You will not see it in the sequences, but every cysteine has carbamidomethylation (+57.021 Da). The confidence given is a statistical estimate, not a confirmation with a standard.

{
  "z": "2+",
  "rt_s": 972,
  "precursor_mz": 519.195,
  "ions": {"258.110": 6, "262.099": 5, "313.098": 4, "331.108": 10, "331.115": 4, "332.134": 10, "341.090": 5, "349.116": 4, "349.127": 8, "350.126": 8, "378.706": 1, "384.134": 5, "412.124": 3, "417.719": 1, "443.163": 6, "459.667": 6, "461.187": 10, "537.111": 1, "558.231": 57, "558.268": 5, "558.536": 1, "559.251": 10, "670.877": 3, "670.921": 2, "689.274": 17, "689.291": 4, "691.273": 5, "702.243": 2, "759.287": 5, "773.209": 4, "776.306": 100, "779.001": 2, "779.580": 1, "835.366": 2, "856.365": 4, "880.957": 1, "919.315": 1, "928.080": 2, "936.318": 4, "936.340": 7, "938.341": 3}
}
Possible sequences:
1) TCSMPY[Phospho]AK, probability 0.99
Mods: phosphorylation on Y6 | Matched intensity: 67% | Backbone bonds with an ion: 5 of 7 | Protein: Adenomatous polyposis coli protein (APC, P25054) | Residues: 946-953 | Residues the ladder does not order: Y6-K8
Fragment ions: 461.187 [y3]; 558.231 [y4]; 689.274 [y5]; 776.306 [y6]; 936.340 [y7]; 349.116 [b3]; 759.287 [y6-NH3]; 919.315 [y7-NH3]; 459.667 [y7-H2O^2]; 331.108 [b3-H2O]; 313.098 [internal PY[Phospho]-CO]; 341.090 [internal PY[Phospho]]

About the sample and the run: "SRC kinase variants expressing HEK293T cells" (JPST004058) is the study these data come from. Sample origin: Homo sapiens. Experimental condition: strain: HEK293T; material: cell lysate; extract: TiO2 phosphopeptide enrichment. Cleavage enzyme: trypsin.